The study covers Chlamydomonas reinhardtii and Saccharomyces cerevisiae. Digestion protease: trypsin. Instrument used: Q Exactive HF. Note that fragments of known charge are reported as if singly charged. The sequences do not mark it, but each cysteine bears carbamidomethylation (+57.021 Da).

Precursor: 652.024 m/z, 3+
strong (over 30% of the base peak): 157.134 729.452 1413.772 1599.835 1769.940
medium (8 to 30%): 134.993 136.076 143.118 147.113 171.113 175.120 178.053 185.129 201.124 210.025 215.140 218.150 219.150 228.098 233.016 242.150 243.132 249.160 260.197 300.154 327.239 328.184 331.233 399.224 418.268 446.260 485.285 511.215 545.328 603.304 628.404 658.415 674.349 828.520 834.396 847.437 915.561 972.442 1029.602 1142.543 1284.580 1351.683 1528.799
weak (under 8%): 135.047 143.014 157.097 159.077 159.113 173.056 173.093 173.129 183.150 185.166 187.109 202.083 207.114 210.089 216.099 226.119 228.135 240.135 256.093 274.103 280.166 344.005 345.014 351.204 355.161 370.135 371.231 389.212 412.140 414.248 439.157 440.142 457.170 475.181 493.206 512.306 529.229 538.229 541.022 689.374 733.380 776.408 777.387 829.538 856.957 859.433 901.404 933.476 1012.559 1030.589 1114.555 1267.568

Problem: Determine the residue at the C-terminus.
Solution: It is lysine (K).

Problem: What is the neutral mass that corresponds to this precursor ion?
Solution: With 1.00728 as the proton mass, (m/z − 1.00728) × 3 = 1953.050 Da.

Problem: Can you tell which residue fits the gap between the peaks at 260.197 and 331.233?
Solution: Difference 71.036, in line with alanine (A) (residue mass 71.037).

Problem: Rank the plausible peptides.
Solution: ALGIADGERESQVPISALK
Assignment confidence: 99%
Also possible: n/a

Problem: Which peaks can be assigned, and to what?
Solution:
y1 147.113
a2 157.134
b2 185.129
y4-NH3++ 201.124
b3 242.150
y2 260.197
int. IAD 300.154
y3 331.233
y4 418.268
y6 628.404
y16++ 856.957
y13 1413.772
y14 1528.799
y15 1599.835
y17 1769.940